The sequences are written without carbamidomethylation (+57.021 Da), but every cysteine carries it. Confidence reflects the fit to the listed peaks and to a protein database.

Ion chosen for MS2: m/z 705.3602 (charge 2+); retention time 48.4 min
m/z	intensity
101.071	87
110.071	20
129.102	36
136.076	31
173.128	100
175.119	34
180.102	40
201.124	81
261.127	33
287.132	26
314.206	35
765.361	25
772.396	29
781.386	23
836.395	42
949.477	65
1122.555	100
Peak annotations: 173.128 is a(2), 101.071 is imm. Q, 201.124 is b(2), 949.477 is y(8), 836.395 is y(7), 314.206 is b(3), 175.119 is y(1), 261.127 is internal LM(+15.99), 772.396 is y(7)-CH4SO, 765.361 is y(6)
Top hit: TVLM(+15.99)LADQM(+15.99)ISR
Conf.: 0.99
Other possibilities: none
Mods: oxidation on M4 and oxidation on M9; Calculated mass: 1408.7054 Da; Cleavages seen: 6 of 11; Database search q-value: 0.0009

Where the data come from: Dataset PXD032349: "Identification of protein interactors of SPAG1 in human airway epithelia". The sample was obtained from Homo sapiens. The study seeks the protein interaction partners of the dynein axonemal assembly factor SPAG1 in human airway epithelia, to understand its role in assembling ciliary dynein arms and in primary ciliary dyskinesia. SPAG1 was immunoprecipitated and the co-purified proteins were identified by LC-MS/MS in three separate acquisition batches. The digestion used trypsin. The spectra come from Q Exactive HF, and fragmentation was by HCD.